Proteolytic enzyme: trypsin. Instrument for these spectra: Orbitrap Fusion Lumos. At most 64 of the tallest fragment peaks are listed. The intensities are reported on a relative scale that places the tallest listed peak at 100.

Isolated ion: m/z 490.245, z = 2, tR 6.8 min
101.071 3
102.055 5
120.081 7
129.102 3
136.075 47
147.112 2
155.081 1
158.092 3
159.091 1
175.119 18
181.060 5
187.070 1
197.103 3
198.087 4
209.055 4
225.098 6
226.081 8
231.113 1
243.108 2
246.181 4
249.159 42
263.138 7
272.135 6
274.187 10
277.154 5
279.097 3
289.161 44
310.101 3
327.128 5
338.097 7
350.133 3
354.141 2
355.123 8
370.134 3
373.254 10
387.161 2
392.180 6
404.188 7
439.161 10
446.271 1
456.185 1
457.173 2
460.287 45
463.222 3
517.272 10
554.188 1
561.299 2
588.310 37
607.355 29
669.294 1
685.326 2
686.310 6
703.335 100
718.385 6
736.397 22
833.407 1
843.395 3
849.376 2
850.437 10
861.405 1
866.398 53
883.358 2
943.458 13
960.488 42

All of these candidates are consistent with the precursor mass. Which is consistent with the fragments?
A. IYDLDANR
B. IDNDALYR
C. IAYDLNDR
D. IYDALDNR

Answer D: IYDALDNR.

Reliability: 99%
Interpreted peaks:
m/z 136.075: immonium Y
m/z 158.092: y1-NH3
m/z 175.119: y1
m/z 187.070: internal DA
m/z 249.159: a2
m/z 272.135: y2-NH3
m/z 277.154: b2
m/z 279.097: internal YD
m/z 289.161: y2
m/z 350.133: internal YDA
m/z 387.161: y3-NH3
m/z 392.180: b3
m/z 404.188: y3
m/z 463.222: b4
m/z 517.272: y4
m/z 588.310: y5
m/z 685.326: y6-H2O
m/z 686.310: y6-NH3
m/z 703.335: y6
m/z 849.376: y7-NH3
m/z 866.398: y7